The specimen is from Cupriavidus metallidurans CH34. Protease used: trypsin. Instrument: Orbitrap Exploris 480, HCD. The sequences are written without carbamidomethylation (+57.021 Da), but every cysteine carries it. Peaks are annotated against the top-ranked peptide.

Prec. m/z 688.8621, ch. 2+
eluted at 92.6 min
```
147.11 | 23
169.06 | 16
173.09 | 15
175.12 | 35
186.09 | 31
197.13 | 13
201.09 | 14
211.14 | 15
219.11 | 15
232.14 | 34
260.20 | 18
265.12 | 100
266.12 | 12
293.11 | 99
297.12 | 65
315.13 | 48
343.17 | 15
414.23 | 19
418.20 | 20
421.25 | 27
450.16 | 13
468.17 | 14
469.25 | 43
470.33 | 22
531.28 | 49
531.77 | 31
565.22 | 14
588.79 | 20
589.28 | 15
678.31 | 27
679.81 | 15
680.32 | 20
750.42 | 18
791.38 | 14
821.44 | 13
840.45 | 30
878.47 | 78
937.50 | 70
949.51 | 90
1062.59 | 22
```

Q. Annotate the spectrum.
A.
175.12 y1
421.25 y3
750.42 y6
821.44 y7
878.47 y8
949.51 y9
1062.59 y10
315.13 b3
169.06 b2-18
297.12 b3-18

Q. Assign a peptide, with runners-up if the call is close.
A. {"EGQIAGATLDVFR": 0.99}

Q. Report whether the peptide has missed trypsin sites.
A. No, none.